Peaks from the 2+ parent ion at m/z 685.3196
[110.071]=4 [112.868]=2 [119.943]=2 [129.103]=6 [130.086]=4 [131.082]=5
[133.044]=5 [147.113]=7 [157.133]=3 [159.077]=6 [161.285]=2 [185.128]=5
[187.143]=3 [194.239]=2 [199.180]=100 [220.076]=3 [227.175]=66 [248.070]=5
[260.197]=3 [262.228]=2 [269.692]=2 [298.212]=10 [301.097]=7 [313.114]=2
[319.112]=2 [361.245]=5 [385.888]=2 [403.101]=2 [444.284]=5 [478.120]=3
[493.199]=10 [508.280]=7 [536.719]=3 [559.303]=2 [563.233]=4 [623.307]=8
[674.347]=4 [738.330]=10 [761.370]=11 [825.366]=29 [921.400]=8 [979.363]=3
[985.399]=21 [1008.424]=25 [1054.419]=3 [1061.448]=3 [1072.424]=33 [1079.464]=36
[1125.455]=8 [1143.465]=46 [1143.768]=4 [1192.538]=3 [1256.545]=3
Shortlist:
- LLASC(+57.02)SDDM(+15.99)TLK	0.99
Monoisotopic mass: 1368.6265 Da
Mass error: -1.4 ppm
Intensity explained: 90%
Backbone bonds with an ion: 11 of 11
Measured neutral mass: 1368.625 Da
Cleavage: one end was not made by the enzyme
Residues whose order the peaks leave open: none
Fragment assignments: y1+ at 147.113; y2+ at 260.197; y3+ at 361.245; y4+ at 508.280; y5+ at 623.307; y6+ at 738.330; y7+ at 825.366; y8+ at 985.399; y8++ at 493.199; y9+ at 1072.424; y9++ at 536.719; y10+ at 1143.465; y11+ at 1256.545; b2+ at 227.175; b3+ at 298.212; y1-H2O+ at 129.103; y1-NH3+ at 130.086; y4-CH4SO+ at 444.284; y7-CH4SO+ at 761.370; y8-CH4SO+ at 921.400; y9-CH4SO+ at 1008.424; y9-H2O+ at 1054.419; y10-CH4SO+ at 1079.464; y10-H2O+ at 1125.455; y10-H2O++ at 563.233; a2+ at 199.180; internal AS-CO at 131.082; internal LA-CO at 157.133; internal AS at 159.077; internal LA at 185.128; internal SC(+57.02)-CO at 220.076; internal SC(+57.02) at 248.070; internal C(+57.02)SDD at 478.120; imm C(cam) at 133.044

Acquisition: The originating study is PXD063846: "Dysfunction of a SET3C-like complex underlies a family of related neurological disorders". Sample from Mus musculus. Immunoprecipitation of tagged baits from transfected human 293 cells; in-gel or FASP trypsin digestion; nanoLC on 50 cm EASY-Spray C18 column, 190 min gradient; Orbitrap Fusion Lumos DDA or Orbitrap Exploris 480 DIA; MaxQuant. Sample details: strain: Flp-In T-REx 293; material: cells; genotype: TBLR1 knockout; treatment: bait: wild-type TBLR1-mCherry. Proteins were proteolysed with trypsin. Fragmentation | HCD.